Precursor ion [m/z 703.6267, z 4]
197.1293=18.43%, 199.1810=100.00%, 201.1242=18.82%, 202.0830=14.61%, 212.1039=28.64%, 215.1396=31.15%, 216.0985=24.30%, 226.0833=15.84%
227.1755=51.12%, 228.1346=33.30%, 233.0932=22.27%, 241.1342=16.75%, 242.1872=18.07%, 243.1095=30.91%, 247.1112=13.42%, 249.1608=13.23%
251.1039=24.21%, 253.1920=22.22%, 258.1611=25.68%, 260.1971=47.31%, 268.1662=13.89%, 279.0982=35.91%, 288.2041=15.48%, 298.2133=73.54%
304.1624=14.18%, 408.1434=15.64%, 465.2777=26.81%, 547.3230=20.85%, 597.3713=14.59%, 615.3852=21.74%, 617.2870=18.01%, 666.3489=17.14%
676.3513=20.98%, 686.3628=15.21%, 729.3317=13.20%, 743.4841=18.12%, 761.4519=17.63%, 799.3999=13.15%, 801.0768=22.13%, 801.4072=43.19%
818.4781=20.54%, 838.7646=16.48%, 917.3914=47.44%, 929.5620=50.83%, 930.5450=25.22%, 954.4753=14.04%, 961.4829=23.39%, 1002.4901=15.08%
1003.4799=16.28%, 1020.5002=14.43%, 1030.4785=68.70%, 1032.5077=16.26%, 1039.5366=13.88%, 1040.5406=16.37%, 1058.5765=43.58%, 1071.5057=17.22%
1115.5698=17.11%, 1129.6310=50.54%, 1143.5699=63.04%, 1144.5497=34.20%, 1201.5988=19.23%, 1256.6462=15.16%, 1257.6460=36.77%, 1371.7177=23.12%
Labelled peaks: 260.1971 is y2; 615.3852 is y5; 743.4841 is y6; 465.2777 is y8++; 1058.5765 is y9; 1129.6310 is y10; 1371.7177 is y12; 686.3628 is y12++; 676.3513 is y18+++; 801.0768 is y22+++; 1257.6460 is y23++; 838.7646 is y23+++; 298.2133 is b3; 1256.6462 is b12; 242.1872 is y2-H2O; 961.4829 is b19-H2O++; 801.4072 is y22+++ 13C
Proposed peptide: ALILTSEGERDAAINQAEGEKQQVIK
Estimated probability: 90%
Modified residues: none
Molecular formula: C119H203N35O43
Calculated monoisotopic mass: 2810.4774 Da
Share of listed intensity explained: 30%
Bond coverage: 11 of 25
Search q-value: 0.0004
From protein: Stomatin-like protein 2 (Stoml, A0A0K2GK56)
Protein's organism: Nitrospira moscoviensis
Order not fixed by the main ion series: A1-I3, T5-G8, E9-A12, A13-I14, N15-Q16, G19-E20, Q22-V24, I25-K26

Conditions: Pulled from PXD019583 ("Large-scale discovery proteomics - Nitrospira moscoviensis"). Organism of origin: Nitrospira moscoviensis. The sample: strain: M-1; genome: NZ_CP011801.1; material: cells; medium: NOB mineral salts medium with nitrite; setting: membrane bioreactor, steady state; extract: membrane protein fraction (DDM solubilised). For digestion, trypsin was used. Spectrometer: Q Exactive.